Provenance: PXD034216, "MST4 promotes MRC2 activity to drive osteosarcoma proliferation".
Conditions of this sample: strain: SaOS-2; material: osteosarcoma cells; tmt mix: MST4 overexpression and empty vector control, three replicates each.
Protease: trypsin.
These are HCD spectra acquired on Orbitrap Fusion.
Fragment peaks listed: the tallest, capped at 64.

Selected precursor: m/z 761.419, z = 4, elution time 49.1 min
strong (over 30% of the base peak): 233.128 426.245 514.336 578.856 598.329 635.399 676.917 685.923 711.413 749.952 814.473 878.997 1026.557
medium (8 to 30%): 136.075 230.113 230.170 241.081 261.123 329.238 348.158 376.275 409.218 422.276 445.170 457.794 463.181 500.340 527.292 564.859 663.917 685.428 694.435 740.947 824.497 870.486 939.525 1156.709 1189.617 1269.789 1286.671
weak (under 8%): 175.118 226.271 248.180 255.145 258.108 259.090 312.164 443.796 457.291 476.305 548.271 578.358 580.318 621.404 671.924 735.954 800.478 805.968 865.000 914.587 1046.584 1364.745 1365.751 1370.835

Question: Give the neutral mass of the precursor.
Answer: The m/z less the proton mass (1.00728), all multiplied by 4, is 3041.647 Da.

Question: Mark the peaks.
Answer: 175.12 y1, 426.25 y4, 527.29 y5, 598.33 y6, 711.41 y7, 824.50 y8, 939.53 y9, 1026.56 y10, 1189.62 y11, 1286.67 y12, 422.28 b3++, 914.59 b4, 457.79 b4++, 514.34 b5++, 1156.71 b6, 578.86 b6++, 1269.79 b7, 635.40 b7++, 1370.84 b8, 685.92 b8++, 749.95 b9++, 814.47 b10++, 879.00 b11++, 255.15 y2-NH3, 312.16 y3-NH3, 409.22 y4-NH3, 580.32 y6-H2O, 676.92 b8-H2O++, 740.95 b9-H2O++, 870.49 b11-NH3++, 230.11 TQ internal, 233.13 PY-CO internal, 241.08 EE-H2O internal, 258.11 QE internal, 259.09 EE internal, 261.12 PY internal, 463.18 PYSD internal, 136.08 imm. Y, 230.17 intact tag

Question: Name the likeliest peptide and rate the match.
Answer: (+229.16)-K(+229.16)QQAIELTQEEPYSDIIATPGPR (prob. 0.99)

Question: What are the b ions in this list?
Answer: b3, b4, b5, b6, b7, b8, b9, b10 and b11.